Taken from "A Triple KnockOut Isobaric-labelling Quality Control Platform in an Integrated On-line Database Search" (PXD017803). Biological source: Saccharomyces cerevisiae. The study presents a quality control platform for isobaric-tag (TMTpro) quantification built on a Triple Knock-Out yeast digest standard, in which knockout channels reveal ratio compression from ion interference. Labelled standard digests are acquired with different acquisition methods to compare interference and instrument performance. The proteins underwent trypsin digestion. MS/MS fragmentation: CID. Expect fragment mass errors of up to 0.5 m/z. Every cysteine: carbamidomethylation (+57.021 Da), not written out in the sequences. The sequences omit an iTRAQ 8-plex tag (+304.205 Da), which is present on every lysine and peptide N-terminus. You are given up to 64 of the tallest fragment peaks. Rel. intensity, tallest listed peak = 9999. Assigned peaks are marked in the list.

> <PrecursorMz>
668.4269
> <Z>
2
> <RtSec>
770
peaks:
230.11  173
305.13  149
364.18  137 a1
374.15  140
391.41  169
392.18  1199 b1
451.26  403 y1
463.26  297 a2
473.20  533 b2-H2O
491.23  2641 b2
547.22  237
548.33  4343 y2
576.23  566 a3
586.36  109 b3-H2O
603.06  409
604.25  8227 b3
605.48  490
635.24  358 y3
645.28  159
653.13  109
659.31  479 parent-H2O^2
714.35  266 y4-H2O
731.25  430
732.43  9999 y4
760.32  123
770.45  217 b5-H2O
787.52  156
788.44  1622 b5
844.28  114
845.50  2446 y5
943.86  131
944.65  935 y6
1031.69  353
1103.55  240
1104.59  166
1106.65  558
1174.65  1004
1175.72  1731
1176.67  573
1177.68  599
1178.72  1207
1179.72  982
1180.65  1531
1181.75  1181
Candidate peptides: {"SVLPSPK": "99%"}
Chemical formula: C47[13C]14H106N14[15N]2O16; Precursor mass error: +0.7 ppm; Matched intensity: 73%; Bonds covered: 6 of 6; Protein match: Tubulin beta chain (TUB2, P02557); Residues: 168-174; Observed mass: 1334.839 Da; Residues whose order the peaks leave open: none